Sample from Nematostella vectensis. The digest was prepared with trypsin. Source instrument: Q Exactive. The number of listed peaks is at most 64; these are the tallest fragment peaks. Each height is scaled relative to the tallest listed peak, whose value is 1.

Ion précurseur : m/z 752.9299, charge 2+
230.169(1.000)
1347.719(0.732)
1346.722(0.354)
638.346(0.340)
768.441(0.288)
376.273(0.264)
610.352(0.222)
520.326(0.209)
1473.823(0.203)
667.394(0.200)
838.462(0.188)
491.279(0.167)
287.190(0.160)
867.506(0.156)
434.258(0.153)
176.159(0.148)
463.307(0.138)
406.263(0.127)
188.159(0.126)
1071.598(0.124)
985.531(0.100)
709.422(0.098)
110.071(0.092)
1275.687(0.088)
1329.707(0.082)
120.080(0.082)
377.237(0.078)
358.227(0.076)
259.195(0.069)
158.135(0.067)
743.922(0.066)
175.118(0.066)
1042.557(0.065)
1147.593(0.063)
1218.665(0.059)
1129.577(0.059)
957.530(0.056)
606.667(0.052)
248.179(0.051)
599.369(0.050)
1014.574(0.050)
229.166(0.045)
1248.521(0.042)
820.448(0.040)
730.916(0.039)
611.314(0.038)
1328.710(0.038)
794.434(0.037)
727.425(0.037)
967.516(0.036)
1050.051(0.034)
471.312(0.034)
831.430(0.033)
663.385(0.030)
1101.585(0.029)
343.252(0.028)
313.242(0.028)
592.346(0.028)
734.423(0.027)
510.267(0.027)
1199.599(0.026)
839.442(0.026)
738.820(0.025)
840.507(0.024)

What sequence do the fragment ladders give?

A precursor at m/z 752.9299 with charge 2+ means a neutral mass of 1503.845 Da.

y-ion ladder, read starting at the C-terminus, from H2O plus a proton (19.018):
y1 376.273: +357.255 = K(+229.16)
y2 463.307: +87.034 = S
y3 520.326: +57.019 = G
y4 667.394: +147.068 = F
y5 768.441: +101.047 = T
y6 867.506: +99.065 = V
y7 1014.574: +147.068 = F
y8 1071.598: +57.024 = G
y9 1218.665: +147.067 = F
MH+ minus the last y ion: 286.19 = G with the terminal +229.16

The b series goes from the N-terminus, and its starting value is a proton (1.007):
b1 287.190: +286.183 = G with the terminal +229.16
b2 434.258: +147.068 = F
b3 491.279: +57.021 = G
b4 638.346: +147.067 = F
b6 838.462: +200.116 = tentatively L/I + S, or T + V, order unknown
b7 985.531: +147.069 = F
b8 1042.557: +57.026 = G
b9 1129.577: +87.020 = S
MH+ less water exceeds the last b ion by 357.26, corresponding to K(+229.16)

Matched to [+229.1629]-GFGFVTFGSK[+229.1629], 1503.849 Da calc.

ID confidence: 99%
Explained peaks:
  120.08 Imm-F
  230.17 whole tag
  259.20 a_1
  287.19 b_1
  376.27 y_1
  406.26 a_2
  434.26 b_2
  463.31 y_2
  491.28 b_3
  520.33 y_3
  610.35 a_4
  638.35 b_4
  667.39 y_4
  743.92 parent-H2O²⁺
  768.44 y_5
  820.45 b_6-H2O
  838.46 b_6
  867.51 y_6
  957.53 a_7
  967.52 b_7-H2O
  985.53 b_7
  1014.57 y_7
  1042.56 b_8
  1071.60 y_8
  1101.59 a_9
  1129.58 b_9
  1218.67 y_9